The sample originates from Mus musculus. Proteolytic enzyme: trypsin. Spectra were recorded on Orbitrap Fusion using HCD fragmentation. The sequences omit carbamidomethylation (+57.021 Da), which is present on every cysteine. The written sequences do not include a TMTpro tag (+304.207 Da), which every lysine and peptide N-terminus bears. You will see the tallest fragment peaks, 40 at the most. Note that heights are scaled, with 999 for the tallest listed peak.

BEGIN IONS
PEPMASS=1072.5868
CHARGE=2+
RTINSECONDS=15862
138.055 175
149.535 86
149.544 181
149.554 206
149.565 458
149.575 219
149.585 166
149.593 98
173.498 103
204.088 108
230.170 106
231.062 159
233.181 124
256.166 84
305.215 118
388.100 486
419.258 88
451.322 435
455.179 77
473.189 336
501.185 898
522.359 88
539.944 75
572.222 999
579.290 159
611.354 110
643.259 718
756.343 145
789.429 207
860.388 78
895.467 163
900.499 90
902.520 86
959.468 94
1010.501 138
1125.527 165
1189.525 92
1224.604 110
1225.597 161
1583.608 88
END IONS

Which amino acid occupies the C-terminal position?
That is lysine (K).

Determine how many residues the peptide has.
The peptide is 13 residues long.

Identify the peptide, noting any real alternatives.
NCPLIDNICAFAK
How sure: 0.90

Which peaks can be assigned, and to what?
whole tag 305.215; b1 419.258; y1 451.322; y2 522.359; b2 579.290; b4 789.429; y5 900.499; b5 902.520